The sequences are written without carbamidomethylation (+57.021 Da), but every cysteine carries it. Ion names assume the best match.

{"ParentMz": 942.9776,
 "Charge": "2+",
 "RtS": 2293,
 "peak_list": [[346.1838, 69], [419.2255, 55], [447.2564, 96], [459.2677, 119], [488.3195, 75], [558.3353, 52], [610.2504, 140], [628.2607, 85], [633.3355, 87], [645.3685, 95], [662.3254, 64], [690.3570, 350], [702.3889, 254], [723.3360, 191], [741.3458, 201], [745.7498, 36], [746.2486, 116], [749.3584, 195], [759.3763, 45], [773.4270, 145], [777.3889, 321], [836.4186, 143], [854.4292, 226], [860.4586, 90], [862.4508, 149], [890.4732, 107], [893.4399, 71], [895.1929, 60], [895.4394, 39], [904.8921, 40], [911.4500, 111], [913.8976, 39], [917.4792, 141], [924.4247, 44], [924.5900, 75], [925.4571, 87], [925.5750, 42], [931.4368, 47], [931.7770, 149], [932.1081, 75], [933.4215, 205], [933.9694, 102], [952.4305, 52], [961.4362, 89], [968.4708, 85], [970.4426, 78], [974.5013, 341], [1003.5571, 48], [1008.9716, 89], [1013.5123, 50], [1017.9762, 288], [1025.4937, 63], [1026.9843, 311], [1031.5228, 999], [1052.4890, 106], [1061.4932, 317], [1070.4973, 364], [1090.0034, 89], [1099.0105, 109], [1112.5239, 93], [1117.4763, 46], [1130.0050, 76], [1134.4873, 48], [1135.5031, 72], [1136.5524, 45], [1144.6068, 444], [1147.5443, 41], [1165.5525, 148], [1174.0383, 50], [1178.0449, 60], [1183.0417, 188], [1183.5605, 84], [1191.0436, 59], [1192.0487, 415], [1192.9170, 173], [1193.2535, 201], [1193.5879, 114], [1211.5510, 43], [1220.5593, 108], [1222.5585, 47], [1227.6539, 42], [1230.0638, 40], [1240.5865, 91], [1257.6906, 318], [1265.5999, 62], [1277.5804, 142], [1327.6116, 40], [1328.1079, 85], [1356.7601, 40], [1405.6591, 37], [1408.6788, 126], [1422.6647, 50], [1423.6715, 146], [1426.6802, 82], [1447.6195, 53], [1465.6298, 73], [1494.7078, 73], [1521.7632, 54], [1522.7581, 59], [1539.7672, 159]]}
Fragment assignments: y3 +GNR at 346.1838 | y4 +L at 459.2677 | y5 +V at 558.3353 | y6 +S at 645.3685 | y7 +G at 702.3889 | y8 +A at 773.4270 | y9 +S at 860.4586 | y10 +G at 917.4792 | y11 +G at 974.5013 | y12 +G at 1031.5228 | y13 +I at 1144.6068 | y14 +I at 1257.6906 | y15 +V at 1356.7601 | b5 at 628.2607 | b6 +I at 741.3458 | b7 +I at 854.4292 | b8 +G at 911.4500 | b9 +G at 968.4708 | b10 +G at 1025.4937 | b11 +S at 1112.5239 | b12 +A at 1183.5605 | b13 +G at 1240.5865 | b14 +S at 1327.6116 | b15 +V at 1426.6802 | b16 +L at 1539.7672 | y12-H2O at 1013.5123 | b5-H2O at 610.2504 | b6-H2O at 723.3360 | b7-H2O at 836.4186 | b8-H2O at 893.4399 | b12-H2O at 1165.5525 | b15-H2O at 1408.6788 | b16-H2O at 1521.7632 | precursor-H2O^2+ at 933.9694 | b16-H2O M+1 at 1522.7581
Call: SYDYVIIGGGSAGSVLGNR [very high, 99%]
Chemical formula: C82H129N23O28 | Calculated monoisotopic mass: 1883.9377 Da | Share of listed intensity explained: 44% | Cleavages seen: 13 of 18 | Source protein: Oxygen-dependent choline dehydrogenase (betA, P60336) | Location: 7-25 | Organism: Staphylococcus aureus

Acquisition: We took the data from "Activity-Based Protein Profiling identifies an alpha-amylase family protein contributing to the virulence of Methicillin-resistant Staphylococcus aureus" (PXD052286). Sample source (organism): Staphylococcus aureus. Recorded for this sample: strain: USA300 JE2; material: cells; medium: tryptic soy agar with 100 mM MgCl2; time: 24 h growth; extract: streptavidin enrichment of probe-labelled proteins. The protein sample was treated with trypsin for digestion. Instrument = LTQ Orbitrap; fragmentation = CID.